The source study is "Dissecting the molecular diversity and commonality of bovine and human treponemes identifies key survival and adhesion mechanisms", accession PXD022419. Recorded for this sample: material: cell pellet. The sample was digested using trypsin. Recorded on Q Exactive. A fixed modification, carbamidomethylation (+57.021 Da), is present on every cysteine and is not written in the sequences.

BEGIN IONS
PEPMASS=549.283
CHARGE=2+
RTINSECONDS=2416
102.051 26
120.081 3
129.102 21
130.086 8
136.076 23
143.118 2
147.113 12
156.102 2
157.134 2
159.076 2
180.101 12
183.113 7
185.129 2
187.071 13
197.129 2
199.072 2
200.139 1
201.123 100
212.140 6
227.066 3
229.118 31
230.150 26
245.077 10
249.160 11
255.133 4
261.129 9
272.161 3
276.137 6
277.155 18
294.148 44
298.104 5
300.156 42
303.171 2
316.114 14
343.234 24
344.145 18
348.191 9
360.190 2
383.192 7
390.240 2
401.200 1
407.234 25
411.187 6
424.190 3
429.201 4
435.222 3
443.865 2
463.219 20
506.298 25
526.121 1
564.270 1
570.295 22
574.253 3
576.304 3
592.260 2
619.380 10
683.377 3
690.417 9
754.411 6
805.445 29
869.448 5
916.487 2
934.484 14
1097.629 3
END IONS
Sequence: VEDALYLM[Oxidation]K (0.99)
Mods: oxidation on M8 | Elemental formula: C49H80N10O16S | Theoretical neutral mass: 1096.5474 Da | Share of listed intensity explained: 86% | Protein: NAD(P)-dependent alcohol dehydrogenase (adh, A0A0B7H1Q9) | Residues: 330-338
Fragment annotation: [(201.123, "a2"), (294.148, "y2"), (300.156, "internal DAL"), (229.118, "b2"), (805.445, "y7-64"), (230.150, "y2-64"), (506.298, "y4-64"), (407.234, "y3"), (343.234, "y3-64"), (136.076, "immonium Y"), (570.295, "y4"), (129.102, "y1-18"), (463.219, "internal DALY"), (344.145, "b3"), (277.155, "internal LY"), (934.484, "y8-64"), (316.114, "internal EDA"), (187.071, "internal DA"), (147.113, "y1"), (249.160, "internal LY-28"), (619.380, "y5-64"), (245.077, "internal ED"), (690.417, "y6-64"), (261.129, "internal LM[Oxidation]"), (348.191, "internal ALY"), (130.086, "y1-17"), (754.411, "y6"), (276.137, "y2-18"), (298.104, "internal EDA-18"), (869.448, "y7"), (429.201, "internal EDAL"), (683.377, "y5"), (435.222, "y7^2"), (424.190, "internal YLM[Oxidation]"), (227.066, "internal ED-18"), (159.076, "internal DA-28"), (157.134, "internal AL-28"), (390.240, "internal LYL"), (185.129, "internal AL")]